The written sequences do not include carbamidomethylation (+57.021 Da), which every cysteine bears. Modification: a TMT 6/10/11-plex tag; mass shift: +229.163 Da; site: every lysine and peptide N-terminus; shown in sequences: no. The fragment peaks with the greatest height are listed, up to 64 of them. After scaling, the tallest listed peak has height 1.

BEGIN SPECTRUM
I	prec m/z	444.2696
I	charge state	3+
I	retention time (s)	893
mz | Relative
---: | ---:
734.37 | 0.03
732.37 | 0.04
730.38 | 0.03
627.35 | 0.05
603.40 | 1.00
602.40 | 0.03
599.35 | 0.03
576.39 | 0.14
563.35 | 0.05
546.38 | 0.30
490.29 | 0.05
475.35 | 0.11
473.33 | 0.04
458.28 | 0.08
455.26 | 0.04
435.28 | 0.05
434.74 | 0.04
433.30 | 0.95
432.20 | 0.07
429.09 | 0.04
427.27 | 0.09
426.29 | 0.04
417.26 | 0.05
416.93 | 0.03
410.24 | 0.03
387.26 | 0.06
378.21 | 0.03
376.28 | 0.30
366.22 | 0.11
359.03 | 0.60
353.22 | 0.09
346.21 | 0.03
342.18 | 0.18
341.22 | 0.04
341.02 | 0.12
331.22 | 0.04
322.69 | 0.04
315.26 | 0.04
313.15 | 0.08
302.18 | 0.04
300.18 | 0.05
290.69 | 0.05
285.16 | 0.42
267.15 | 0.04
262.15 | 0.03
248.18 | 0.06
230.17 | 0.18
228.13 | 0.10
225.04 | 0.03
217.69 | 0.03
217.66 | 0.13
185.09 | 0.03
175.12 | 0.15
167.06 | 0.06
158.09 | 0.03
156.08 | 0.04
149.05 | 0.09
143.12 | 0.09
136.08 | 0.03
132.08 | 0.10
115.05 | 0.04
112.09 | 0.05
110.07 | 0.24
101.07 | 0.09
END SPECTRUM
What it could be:
- IM[Oxidation]HQTVK 90%
Mods: oxidation on M2
Molecular formula: C53[13C]8H105N13[15N]2O15S
Error: +1.9 ppm
Cleavages seen: 5 of 6
Organism: Rattus norvegicus
Measured neutral mass: 1329.787 Da
Stretches of unproven order: I1-M2
What each peak is:
ion	m/z
y1+	376.28
immonium H	110.07
whole tag	230.17
y3+	576.39
y2+	475.35
immonium Q	101.07
b3-CH4SO+	563.35
b3+	627.35
b2+	490.29
b2-CH4SO+	426.29
a1+	315.26
b4++	378.21
a3+	599.35

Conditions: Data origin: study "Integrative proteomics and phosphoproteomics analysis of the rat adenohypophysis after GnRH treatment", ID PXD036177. This one is from Rattus norvegicus. Peptides were generated by digestion with trypsin. Fragmentation was carried out by HCD, with Q Exactive HF as the instrument.